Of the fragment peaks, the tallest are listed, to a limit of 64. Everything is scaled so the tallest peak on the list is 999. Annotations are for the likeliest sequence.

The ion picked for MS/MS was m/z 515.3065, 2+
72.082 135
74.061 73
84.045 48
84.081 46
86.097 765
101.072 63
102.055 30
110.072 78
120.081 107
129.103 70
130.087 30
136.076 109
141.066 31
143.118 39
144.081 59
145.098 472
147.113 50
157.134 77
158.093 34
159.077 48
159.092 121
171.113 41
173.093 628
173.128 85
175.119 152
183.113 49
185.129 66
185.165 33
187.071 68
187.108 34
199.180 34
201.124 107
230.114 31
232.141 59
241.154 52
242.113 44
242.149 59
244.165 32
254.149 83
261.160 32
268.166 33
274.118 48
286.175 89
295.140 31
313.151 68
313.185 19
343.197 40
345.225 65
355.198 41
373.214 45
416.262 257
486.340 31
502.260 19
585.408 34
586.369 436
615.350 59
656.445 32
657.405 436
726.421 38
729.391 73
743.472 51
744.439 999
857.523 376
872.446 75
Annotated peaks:
mz,ion
72.082,Imm-V
74.061,a1
86.097,Imm-L/I
141.066,int. SA-H2O
143.118,int. AV-CO
145.098,a2
157.134,int. AL-CO
158.093,y1-NH3
159.077,int. SA
171.113,int. AV
173.093,b2
173.128,int. LS-CO
175.119,y1
183.113,int. LS-H2O
185.129,int. AL
201.124,int. LS
230.114,int. SAA
232.141,y2
242.149,int. AAV
268.166,b3-H2O
286.175,b3
313.185,int. AAVA
343.197,int. ALSA
345.225,y3
355.198,b4-H2O
416.262,y4
586.369,y6
657.405,y7
726.421,y8-H2O
744.439,y8
857.523,y9
Peptide candidates:
- TALSAAVALGR [0.99]
Modified residues: none; Formula: C44H80N14O14; Calculated mass: 1028.5978 Da; Precursor error: +0.6 ppm; Explained intensity: 76%; Backbone bonds with an ion: 8 of 10; Protein match: TATA-binding protein interacting (TIP20) domain-containing protein (SMACR_07972, A0A8S8ZMD9); Position in protein: 975-985

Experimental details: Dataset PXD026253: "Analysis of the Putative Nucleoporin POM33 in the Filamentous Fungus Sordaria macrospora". Organism: Sordaria macrospora. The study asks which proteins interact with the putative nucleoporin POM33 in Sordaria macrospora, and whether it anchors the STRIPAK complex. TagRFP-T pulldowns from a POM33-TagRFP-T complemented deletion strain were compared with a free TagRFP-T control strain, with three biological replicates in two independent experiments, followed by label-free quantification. Sample conditions: material: mycelium; medium: biomalt maize medium (BMM), liquid; time: 3 days growth; extract: anti-TagRFP-T pulldown, in-gel tryptic digest. Proteolysis: trypsin. Spectra from Q Exactive HF. Peaks come from MaxQuant's processed lists, in which most multiply charged fragments are given as 1+.